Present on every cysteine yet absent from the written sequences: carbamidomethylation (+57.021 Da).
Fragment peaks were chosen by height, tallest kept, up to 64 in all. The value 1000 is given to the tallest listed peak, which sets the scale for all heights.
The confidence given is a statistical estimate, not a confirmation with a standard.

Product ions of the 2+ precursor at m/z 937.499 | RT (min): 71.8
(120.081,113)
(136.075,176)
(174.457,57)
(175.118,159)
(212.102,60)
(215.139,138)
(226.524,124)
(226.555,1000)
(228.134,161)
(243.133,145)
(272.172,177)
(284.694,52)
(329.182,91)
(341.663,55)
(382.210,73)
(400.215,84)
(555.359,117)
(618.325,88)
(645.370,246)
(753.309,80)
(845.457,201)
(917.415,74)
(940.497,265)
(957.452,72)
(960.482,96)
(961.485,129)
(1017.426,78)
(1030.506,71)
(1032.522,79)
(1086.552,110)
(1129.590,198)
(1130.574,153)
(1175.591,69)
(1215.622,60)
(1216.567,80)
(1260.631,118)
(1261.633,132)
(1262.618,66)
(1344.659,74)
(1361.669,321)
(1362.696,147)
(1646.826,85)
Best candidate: VQTAITMGQVAEPYIPR (confident, 99%)
Mods: none; Share of listed intensity explained: 39%; Bond coverage: 10 of 16; Measured neutral mass: 1872.983 Da; Order not fixed by the main ion series: V1-Q2, G8-V10, A11-E12, P13-I15
Peaks accounted for: y12 1361.669, y5 645.370, y7 845.457, y10 1129.590, y2 272.172, imm Y 136.075, b2 228.134, y1 175.118, y11 iso1 1261.633, y11 1260.631, b3 329.182, y15 1646.826, b4 400.215, y12-NH3 1344.659, b4-H2O 382.210

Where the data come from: Recorded for this sample: material: tomb wall material. Peptides were generated by digestion with trypsin. The mass spectrometer used was Orbitrap Exploris 480, with HCD as the fragmentation method.